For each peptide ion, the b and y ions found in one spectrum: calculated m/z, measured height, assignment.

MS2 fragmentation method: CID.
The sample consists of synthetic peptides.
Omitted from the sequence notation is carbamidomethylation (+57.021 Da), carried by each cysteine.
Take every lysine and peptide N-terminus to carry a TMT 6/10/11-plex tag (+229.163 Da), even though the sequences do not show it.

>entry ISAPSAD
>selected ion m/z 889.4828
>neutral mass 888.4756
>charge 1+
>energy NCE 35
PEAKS
343.254 | 29 = b1; 389.167 | 8 = y4
430.286 | 54 = b2; 460.204 | 2 = y5
501.323 | 100 = b3; 547.236 | 8 = y6
598.376 | 6 = b4; 685.408 | 38 = b5
756.445 | 85 = b6
END

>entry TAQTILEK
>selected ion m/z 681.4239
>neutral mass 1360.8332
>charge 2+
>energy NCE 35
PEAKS
331.218 | 36 = b1; 376.276 | 97 = y1
402.255 | 34 = b2; 416.771 | 3 = y5(2+)
505.318 | 51 = y2; 516.319 | 1 = y7(2+)
530.314 | 57 = b3; 618.402 | 100 = y3
631.361 | 56 = b4; 731.486 | 40 = y4
744.445 | 68 = b5; 832.534 | 57 = y5
857.529 | 47 = b6; 960.593 | 40 = y6
986.572 | 67 = b7; 1031.630 | 55 = y7
END

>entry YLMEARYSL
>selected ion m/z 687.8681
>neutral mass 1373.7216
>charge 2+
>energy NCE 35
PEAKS
219.134 | 2 = y2; 382.197 | 2 = y3
393.234 | 20 = b1; 497.273 | 40 = b6(2+)
506.318 | 19 = b2; 538.298 | 8 = y4
578.805 | 10 = b7(2+); 609.336 | 100 = y5
622.321 | 43 = b8(2+); 637.358 | 20 = b3
738.378 | 16 = y6; 766.401 | 92 = b4
837.438 | 10 = b5; 869.419 | 19 = y7
982.503 | 27 = y8
END

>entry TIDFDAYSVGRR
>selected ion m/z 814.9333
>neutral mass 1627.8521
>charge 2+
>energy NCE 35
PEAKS
331.220 | 5 = y2; 404.725 | 3 = y7(2+)
444.302 | 6 = b2; 462.238 | 2 = y8(2+)
487.310 | 4 = y4; 535.773 | 7 = y9(2+)
559.329 | 100 = b3; 574.342 | 4 = y5
593.286 | 1 = y10(2+); 649.827 | 3 = y11(2+)
706.397 | 10 = b4; 727.878 | 31 = b11(2+)
737.405 | 39 = y6; 808.442 | 7 = y7
821.424 | 50 = b5; 892.461 | 5 = b6
923.469 | 2 = y8; 1055.525 | 5 = b7
1070.538 | 45 = y9; 1142.557 | 6 = b8
1185.565 | 3 = y10; 1241.625 | 3 = b9
1298.649 | 4 = y11; 1454.748 | 40 = b11
END

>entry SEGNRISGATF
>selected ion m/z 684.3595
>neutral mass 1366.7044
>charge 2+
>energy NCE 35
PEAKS
267.134 | 19 = y2; 317.202 | 26 = b1
387.209 | 38 = b5(2+); 443.751 | 9 = b6(2+)
446.245 | 50 = b2; 461.741 | 1 = y9(2+)
482.225 | 2 = y5; 487.267 | 16 = b7(2+)
503.266 | 7 = b3; 515.778 | 19 = b8(2+)
551.296 | 58 = b9(2+); 595.309 | 5 = y6
601.820 | 100 = b10(2+); 617.309 | 15 = b4
751.410 | 8 = y7; 773.410 | 11 = b5
865.453 | 6 = y8; 886.494 | 6 = b6
922.474 | 88 = y9; 973.526 | 5 = b7
1030.548 | 4 = b8; 1051.517 | 28 = y10
1101.585 | 15 = b9; 1202.633 | 3 = b10
END

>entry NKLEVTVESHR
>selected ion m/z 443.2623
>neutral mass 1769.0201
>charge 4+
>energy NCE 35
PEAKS
156.593 | 2 = y2(2+); 175.119 | 5 = y1
200.109 | 4 = y3(2+); 264.630 | 5 = y4(2+)
312.178 | 8 = y2; 314.164 | 14 = y5(2+)
344.213 | 1 = b1; 351.239 | 11 = b2(2+)
364.688 | 21 = y6(2+); 399.210 | 46 = y3
407.781 | 24 = b3(2+); 414.222 | 8 = y7(2+)
472.302 | 88 = b4(2+); 476.279 | 5 = y10(3+)
478.743 | 2 = y8(2+); 521.837 | 75 = b5(2+)
528.253 | 75 = y4; 532.643 | 5 = b10(3+)
535.285 | 2 = y9(2+); 572.361 | 100 = b6(2+)
621.895 | 35 = b7(2+); 627.321 | 22 = y5
686.416 | 7 = b8(2+); 728.369 | 9 = y6
729.932 | 4 = b9(2+)
END

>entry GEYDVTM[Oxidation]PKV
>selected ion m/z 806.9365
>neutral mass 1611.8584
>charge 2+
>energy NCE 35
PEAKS
416.234 | 13 = b2; 572.397 | 67 = y3
579.298 | 7 = b3; 694.325 | 100 = b4
719.432 | 7 = y4; 748.397 | 20 = b9(2+)
820.480 | 7 = y5; 894.441 | 20 = b6
919.548 | 40 = y6; 1041.476 | 27 = b7
1197.639 | 7 = y8
END

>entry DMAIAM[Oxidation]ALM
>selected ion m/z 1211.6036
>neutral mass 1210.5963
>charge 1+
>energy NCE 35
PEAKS
345.197 | 3 = b1; 476.238 | 12 = b2
547.275 | 29 = b3; 660.359 | 50 = b4
731.396 | 51 = b5; 867.414 | 3 = y8
878.431 | 36 = b6; 949.468 | 65 = b7
1062.552 | 100 = b8
END